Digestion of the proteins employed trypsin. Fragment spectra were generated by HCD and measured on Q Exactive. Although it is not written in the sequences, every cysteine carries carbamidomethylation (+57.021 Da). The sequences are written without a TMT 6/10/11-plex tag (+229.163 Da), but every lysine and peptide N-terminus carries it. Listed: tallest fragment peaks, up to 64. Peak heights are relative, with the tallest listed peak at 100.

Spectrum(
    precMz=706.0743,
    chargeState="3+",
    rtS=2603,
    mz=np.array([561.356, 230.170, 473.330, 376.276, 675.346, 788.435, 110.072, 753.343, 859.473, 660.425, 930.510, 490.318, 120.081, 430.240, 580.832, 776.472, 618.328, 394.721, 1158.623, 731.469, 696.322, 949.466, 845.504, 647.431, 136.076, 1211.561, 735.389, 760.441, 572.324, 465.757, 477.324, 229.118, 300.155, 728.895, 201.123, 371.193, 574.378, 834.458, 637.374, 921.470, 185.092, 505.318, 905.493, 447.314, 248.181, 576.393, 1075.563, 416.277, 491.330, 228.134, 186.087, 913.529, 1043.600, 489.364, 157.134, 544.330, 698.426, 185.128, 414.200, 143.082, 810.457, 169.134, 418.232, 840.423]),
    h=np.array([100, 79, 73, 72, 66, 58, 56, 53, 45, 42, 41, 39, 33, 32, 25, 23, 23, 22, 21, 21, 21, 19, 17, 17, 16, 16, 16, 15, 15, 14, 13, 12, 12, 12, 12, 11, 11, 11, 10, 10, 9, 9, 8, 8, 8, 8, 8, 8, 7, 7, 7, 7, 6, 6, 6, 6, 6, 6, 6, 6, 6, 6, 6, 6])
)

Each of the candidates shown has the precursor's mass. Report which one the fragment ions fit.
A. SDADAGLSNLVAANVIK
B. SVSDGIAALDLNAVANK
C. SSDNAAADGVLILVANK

(B)
Match counts for b and y ions: 2 for A, 12 for B and 4 for C.

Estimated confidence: 99%
Ion assignments: 143.082 [AA internal]; 157.134 [IA-CO internal]; 185.128 [IA internal]; 186.087 [NA internal]; 201.123 [LD-CO internal]; 228.134 [LN internal]; 229.118 [LD internal]; 230.170 [tag ion]; 300.155 [ALD internal]; 371.193 [AALD internal]; 376.276 [y1]; 414.200 [DLNA internal]; 490.318 [y2]; 544.330 [y3-NH3]; 561.356 [y3]; 618.328 [b4]; 660.425 [y4]; 675.346 [b5]; 760.441 [a6]; 788.435 [b6]; 845.504 [y6]; 859.473 [b7]; 930.510 [b8]; 1043.600 [b9]; 1158.623 [b10]